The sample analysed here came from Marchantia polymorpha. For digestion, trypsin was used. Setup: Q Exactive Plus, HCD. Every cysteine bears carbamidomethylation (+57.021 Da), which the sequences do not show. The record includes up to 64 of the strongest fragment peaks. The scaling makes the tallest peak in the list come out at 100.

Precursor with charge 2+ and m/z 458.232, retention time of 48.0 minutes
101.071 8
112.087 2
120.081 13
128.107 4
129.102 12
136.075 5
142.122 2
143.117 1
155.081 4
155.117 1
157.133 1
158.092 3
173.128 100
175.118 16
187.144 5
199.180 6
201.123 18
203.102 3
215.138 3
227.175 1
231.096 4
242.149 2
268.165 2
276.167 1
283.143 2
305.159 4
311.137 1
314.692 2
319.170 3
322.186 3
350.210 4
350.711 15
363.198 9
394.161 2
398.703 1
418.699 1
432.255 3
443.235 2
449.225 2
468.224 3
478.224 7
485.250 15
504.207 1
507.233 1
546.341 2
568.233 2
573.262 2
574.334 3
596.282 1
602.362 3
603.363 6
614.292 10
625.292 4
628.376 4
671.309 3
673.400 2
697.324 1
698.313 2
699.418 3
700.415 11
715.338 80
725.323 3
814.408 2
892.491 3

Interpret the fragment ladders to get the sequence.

In neutral form, the 2+ precursor at m/z 458.232 has a mass of 914.449 Da.

The y ladder begins at 19.018 (water plus a proton) and is read from the C-terminus:
y1 175.118: +156.100 = R
y2 322.186: +147.068 = F
y3 485.250: +163.064 = Y
y4 614.292: +129.042 = E
y5 715.338: +101.046 = T
y6 814.408: +99.070 = V
From the last y ion to the intact peptide (MH+): 101.05 = T

The matching sequence is TVTEYFR, which has a calculated mass of 914.450 Da.

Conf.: 99%
Ion assignments: 112.087 [imm(R-NH3)]; 120.081 [imm(F)]; 136.075 [imm(Y)]; 158.092 [y1-NH3]; 173.128 [a2]; 175.118 [y1]; 201.123 [b2]; 203.102 [internal TE-CO]; 231.096 [internal TE]; 283.143 [internal YF-CO]; 305.159 [y2-NH3]; 311.137 [internal YF]; 322.186 [y2]; 394.161 [internal TEY]; 398.703 [y6-H2O^2]; 449.225 [prec-H2O^2]; 468.224 [y3-NH3]; 485.250 [y3]; 596.282 [y4-H2O]; 614.292 [y4]; 697.324 [y5-H2O]; 698.313 [y5-NH3]; 715.338 [y5]; 814.408 [y6]